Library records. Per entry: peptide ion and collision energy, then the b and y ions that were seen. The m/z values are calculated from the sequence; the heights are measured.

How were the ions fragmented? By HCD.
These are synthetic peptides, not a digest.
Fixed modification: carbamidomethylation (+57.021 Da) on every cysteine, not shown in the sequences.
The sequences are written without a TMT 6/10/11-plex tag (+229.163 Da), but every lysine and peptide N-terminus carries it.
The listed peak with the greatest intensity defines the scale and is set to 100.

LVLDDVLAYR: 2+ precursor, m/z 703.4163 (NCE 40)
175.119 100 y1
338.182 16 y2
343.254 92 b1
409.219 11 y3
442.323 38 b2
522.303 8 y4
555.407 11 b3
621.372 62 y5
670.434 19 b4
736.399 33 y6
785.461 64 b5
851.426 7 y7
884.529 27 b6
964.510 10 y8
997.613 8 b7
1063.578 11 y9
1068.650 4 b8

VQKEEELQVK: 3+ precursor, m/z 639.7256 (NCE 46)
329.239 60 b1
376.276 100 y1
407.781 8 b3(2+)
457.297 45 b2
472.302 25 b4(2+)
475.344 52 y2
536.824 45 b5(2+)
601.345 69 b6(2+)
603.403 23 y3
657.887 20 b7(2+)
716.487 17 y4
721.916 19 b8(2+)
794.969 5 y9(2+)
814.555 4 b3
943.598 7 b4
974.572 9 y6
1072.640 10 b5
1103.615 8 y7
1201.683 15 b6

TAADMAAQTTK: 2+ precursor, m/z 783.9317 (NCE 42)
331.218 34 b1
376.276 38 y1
402.255 28 b2
473.292 13 b3
477.323 23 y2
578.371 28 y3
588.319 100 b4
706.430 14 y4
719.360 38 b5
777.467 14 y5
790.397 36 b6
848.504 15 y6
861.434 23 b7
979.544 15 y7
989.492 15 b8
1094.571 4 y8
1165.608 5 y9

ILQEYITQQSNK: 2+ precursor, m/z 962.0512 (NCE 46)
343.254 100 b1
376.276 20 y1
456.338 54 b2
490.319 11 y2
577.351 16 y3
584.397 51 b3
705.409 5 y4
713.440 54 b4
833.468 2 y5
876.503 17 b5
934.516 4 y6
989.587 3 b6
1047.600 1 y7
1090.635 1 b7

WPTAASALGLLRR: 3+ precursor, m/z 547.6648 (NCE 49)
175.119 88 y1
307.708 3 y5(2+)
331.220 3 y2
364.250 2 y6(2+)
399.769 2 y7(2+)
416.250 100 b1
443.285 2 y8(2+)
444.304 3 y3
478.804 3 y9(2+)
513.302 5 b2
514.322 4 y10(2+)
564.846 3 y11(2+)
613.372 12 y12(2+)
614.350 33 b3
685.387 39 b4
727.494 3 y6
756.424 18 b5
798.531 3 y7
843.456 10 b6
885.563 3 y8
956.600 2 y9
1027.637 3 y10
1128.685 2 y11
1225.738 1 y12

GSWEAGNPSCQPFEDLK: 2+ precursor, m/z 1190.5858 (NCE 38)
287.192 11 b1
374.224 26 b2
376.276 68 y1
489.360 100 y2
560.303 23 b3
604.387 27 y3
689.346 74 b4
733.429 14 y4
760.383 29 b5
817.404 26 b6
880.498 5 y5
931.447 71 b7
977.551 64 y6
1028.500 4 b8
1115.532 6 b9
1275.562 5 b10
1403.621 10 b11
1449.724 19 y10

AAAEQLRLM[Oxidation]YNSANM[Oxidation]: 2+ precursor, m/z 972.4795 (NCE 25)
166.053 11 y1
280.096 37 y2
301.207 36 b1
351.133 9 y3
372.244 25 b2
438.165 14 y4
443.282 23 b3
552.208 11 y5
572.324 30 b4
615.347 9 b9(2+)
696.879 7 b10(2+)
700.383 12 b5
715.272 10 y6
753.900 24 b11(2+)
797.416 16 b12(2+)
813.467 16 b6
832.935 46 b13(2+)
889.956 100 b14(2+)
969.568 16 b7
1082.652 11 b8
1131.492 5 y9
1229.687 10 b9

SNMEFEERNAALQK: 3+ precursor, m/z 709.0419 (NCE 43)
252.671 2 y2(2+)
317.202 44 b1
376.276 99 y1
431.245 68 b2
504.334 62 y2
515.322 16 y7(2+)
562.286 45 b3
579.843 24 y8(2+)
617.418 39 y3
626.795 7 b8(2+)
644.365 3 y9(2+)
683.817 3 b9(2+)
688.456 25 y4
691.328 100 b4
717.899 8 y10(2+)
719.335 4 b10(2+)
754.854 8 b11(2+)
759.493 15 y5
811.396 8 b12(2+)
838.397 31 b5
873.536 16 y6
904.962 2 y13(2+)
967.439 31 b6
1096.482 13 b7

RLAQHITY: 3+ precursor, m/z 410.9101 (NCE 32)
182.081 13 y1
283.129 9 y2
349.729 14 b4(2+)
418.259 100 b5(2+)
474.801 7 b6(2+)
525.325 1 b7(2+)
570.393 2 b3
698.451 18 b4
835.510 7 b5

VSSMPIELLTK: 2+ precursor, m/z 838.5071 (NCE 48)
329.239 60 b1
376.276 57 y1
416.271 62 b2
477.323 35 y2
503.303 100 b3
590.407 15 y3
634.343 55 b4
703.492 9 y4
731.396 8 b5
832.534 4 y5
844.480 10 b6
973.523 19 b7
1042.671 4 y7